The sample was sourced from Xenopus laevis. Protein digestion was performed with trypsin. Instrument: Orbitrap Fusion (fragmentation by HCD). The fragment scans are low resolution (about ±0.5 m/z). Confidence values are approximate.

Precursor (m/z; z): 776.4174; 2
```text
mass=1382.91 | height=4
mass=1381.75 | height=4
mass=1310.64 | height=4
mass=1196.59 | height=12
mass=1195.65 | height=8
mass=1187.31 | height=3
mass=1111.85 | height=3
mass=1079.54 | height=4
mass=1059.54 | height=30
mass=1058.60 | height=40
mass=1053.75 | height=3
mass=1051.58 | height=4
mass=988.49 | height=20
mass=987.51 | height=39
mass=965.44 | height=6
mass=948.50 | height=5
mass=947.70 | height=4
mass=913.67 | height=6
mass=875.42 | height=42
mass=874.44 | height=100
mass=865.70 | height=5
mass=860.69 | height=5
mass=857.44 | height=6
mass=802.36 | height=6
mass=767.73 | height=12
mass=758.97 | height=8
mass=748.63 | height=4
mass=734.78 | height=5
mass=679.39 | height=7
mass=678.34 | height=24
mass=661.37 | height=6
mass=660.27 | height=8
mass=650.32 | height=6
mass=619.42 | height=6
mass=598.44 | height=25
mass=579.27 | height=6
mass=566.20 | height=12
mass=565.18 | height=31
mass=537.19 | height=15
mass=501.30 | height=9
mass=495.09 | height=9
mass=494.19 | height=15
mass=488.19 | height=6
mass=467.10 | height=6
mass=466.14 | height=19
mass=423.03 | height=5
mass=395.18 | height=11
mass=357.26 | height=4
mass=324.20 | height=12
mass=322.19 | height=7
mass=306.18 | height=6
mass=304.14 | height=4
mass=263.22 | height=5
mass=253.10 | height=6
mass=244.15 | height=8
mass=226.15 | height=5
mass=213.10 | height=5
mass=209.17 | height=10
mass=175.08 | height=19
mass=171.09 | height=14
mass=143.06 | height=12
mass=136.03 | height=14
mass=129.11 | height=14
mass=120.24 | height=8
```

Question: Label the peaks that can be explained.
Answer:
mz,ion
175.08,y1
874.44,y7
987.51,y8
1058.60,y9
1195.65,y10
598.44,y10++
1310.64,y11
1381.75,y12
171.09,b2
357.26,b4
494.19,b5
565.18,b6
678.34,b7
857.44,y7-NH3
660.27,b7-H2O
143.06,a2
466.14,a5
537.19,a6
650.32,a7
120.24,imm. F
566.20,b6 isotope
679.39,b7 isotope
875.42,y7 isotope
988.49,y8 isotope
1059.54,y9 isotope
1382.91,y12 isotope

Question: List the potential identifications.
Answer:
1. AVADHALPLNFLDR [99%]

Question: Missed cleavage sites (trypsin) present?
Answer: Missed cleavages: none.

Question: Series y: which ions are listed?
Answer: y1, y7, y8, y9, y10, y11 and y12.

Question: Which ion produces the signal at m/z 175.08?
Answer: m/z 175.08: y1, the last residue (R), charge 1+.

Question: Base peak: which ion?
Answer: The identity of the m/z 874.44 peak is y7: the last 7 residues (PLNFLDR), charge 1+.